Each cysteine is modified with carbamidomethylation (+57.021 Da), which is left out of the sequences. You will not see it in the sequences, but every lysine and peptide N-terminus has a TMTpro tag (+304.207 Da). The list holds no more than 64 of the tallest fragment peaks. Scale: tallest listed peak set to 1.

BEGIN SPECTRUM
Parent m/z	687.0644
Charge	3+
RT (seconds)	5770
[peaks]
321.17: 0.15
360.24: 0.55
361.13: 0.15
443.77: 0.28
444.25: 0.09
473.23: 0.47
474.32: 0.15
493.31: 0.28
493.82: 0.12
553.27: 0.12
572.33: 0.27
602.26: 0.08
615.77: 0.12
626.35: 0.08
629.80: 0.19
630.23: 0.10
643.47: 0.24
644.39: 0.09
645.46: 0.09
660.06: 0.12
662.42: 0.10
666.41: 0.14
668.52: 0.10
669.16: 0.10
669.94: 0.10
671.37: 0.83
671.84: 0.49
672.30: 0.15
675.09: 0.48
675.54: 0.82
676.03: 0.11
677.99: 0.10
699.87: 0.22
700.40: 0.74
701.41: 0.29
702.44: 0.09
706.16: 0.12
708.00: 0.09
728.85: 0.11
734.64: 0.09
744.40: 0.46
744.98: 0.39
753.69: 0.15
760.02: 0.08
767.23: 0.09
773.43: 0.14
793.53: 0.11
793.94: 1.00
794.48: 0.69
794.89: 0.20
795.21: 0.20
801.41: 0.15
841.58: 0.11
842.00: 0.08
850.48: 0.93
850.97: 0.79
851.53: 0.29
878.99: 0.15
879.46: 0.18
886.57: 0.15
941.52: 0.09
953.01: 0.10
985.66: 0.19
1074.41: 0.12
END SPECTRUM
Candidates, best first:
* GLNIALVN[Deamidated]GTTGAVLGQR | low, 40%
Observed mass: 2058.171 Da
Peak labels: 793.94 [b14^2]; 850.48 [b15^2]; 671.37 [b11-H2O^2]; 700.40 [y7]; 360.24 [y3]; 473.23 [y4]; 744.40 [b13^2]; 701.41 [y7 M+1]; 572.33 [y5]; 643.47 [y6]; 985.66 [b7]; 629.80 [b10^2]; 886.57 [b6]; 878.99 [b16^2]; 361.13 [y3 M+1]; 474.32 [y4 M+1]; 801.41 [y8]; 773.43 [b5]; 644.39 [y6 M+1]; 626.35 [y6-NH3]

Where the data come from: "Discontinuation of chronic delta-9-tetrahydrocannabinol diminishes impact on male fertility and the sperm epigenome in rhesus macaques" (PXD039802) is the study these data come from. Material from Macaca mulatta was analysed. Sample details: run type: fraction series; material: seminal fluid; mixed conditions: pre-THC, moderate THC, heavy THC and post-discontinuation samples plus pooled reference. Enzyme: trypsin. Spectra were acquired on Orbitrap Fusion. Fragment m/z values are accurate only to about 0.5.